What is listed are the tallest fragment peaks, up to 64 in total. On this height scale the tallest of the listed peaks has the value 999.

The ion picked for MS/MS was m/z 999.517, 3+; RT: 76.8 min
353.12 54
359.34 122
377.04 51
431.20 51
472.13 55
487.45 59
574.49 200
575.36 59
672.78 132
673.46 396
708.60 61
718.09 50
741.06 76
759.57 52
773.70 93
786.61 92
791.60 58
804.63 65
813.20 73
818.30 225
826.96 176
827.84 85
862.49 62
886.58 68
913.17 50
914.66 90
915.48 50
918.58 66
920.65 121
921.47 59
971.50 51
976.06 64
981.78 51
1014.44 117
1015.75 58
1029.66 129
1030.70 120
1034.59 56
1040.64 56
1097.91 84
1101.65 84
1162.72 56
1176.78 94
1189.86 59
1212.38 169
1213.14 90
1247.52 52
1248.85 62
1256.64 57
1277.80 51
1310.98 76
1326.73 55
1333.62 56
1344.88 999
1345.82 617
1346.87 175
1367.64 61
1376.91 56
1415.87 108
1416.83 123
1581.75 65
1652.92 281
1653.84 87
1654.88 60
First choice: GYRPVAELQFDGFTAPAFDQIVSQLAR
How sure: very strong, 99%
Alternatives: none close
PTMs: none | Elemental formula: C137H206N36O40 | Backbone bonds with an ion: 14 of 26 | Residues whose order the peaks leave open: G1-L8, Q9-F10, D11-G12, P16-A17, L25-R27
Peaks accounted for:
mz,ion
359.34,y(3)
487.45,y(4)
574.49,y(5)
575.36,y(5) iso1
673.46,y(6)
708.60,y(13)(2+)
741.06,b(13)(2+)
786.61,y(7)
791.60,b(14)(2+)
818.30,b(15)-18(2+)
826.96,b(15)(2+)
886.58,b(8)
914.66,y(8)
915.48,y(8) iso1
918.58,y(17)(2+)
1029.66,y(9)
1162.72,b(21)(2+)
1176.78,y(10)
1212.38,b(22)(2+)
1326.73,y(12)-18
1333.62,b(12)
1344.88,y(12)
1345.82,y(12) iso1
1415.87,y(13)
1581.75,b(14)
1652.92,b(15)
1653.84,b(15) iso1

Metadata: The sample was prepared from Cutibacterium granulosum DSM 20700. Enzyme: trypsin. Data were collected with CID fragmentation on Orbitrap Fusion Lumos. The fragment scans are low resolution (about ±0.5 m/z).